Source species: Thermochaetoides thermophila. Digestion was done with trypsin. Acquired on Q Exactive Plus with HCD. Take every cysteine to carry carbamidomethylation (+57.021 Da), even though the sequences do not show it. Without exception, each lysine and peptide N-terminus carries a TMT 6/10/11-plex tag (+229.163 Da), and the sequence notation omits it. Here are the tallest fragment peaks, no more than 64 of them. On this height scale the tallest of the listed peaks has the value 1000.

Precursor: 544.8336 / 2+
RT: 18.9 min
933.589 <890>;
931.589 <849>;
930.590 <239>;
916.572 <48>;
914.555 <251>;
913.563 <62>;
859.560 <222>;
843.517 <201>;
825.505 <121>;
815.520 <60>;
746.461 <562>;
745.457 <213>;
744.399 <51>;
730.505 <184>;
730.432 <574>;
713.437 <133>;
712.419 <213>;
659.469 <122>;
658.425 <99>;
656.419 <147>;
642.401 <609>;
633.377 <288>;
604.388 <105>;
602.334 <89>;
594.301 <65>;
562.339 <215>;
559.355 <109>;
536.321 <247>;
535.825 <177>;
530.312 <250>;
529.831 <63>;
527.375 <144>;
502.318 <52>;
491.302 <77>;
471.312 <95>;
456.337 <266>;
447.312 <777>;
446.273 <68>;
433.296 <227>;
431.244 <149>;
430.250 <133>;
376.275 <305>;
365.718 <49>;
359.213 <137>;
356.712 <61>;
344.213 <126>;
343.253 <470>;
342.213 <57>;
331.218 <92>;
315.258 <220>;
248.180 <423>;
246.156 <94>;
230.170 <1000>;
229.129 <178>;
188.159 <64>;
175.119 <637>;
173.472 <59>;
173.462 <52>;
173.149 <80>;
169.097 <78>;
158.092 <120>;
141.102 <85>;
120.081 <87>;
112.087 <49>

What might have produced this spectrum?
NSVLSLAR - firm

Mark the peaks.
230.17 whole tag; 175.12 y1; 730.43 b5; 914.56 b7; 530.31 b3; 536.32 precursor-NH3 2+; 712.42 b5-H2O; 745.46 y7; 843.52 b6; 229.13 y2-NH3; 535.83 precursor-H2O 2+; 431.24 b2; 344.21 b1; 825.51 b6-H2O; 158.09 y1-NH3; 559.36 y5; 658.43 y6; 246.16 y2; 446.27 y4; 815.52 a6; 342.21 y3-NH3; 502.32 a3; 112.09 immonium R-NH3

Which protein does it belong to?
Putative ribosomal protein (CTHT_0062380, G0SE45, Chaetomium thermophilum), residues 187 to 194.

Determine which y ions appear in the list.
y1, y2, y4, y5, y6 and y7.

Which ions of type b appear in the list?
b1, b2, b3, b5, b6 and b7.

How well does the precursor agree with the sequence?
The calculated value is m/z 544.8349, and the resulting error is -2.4 ppm.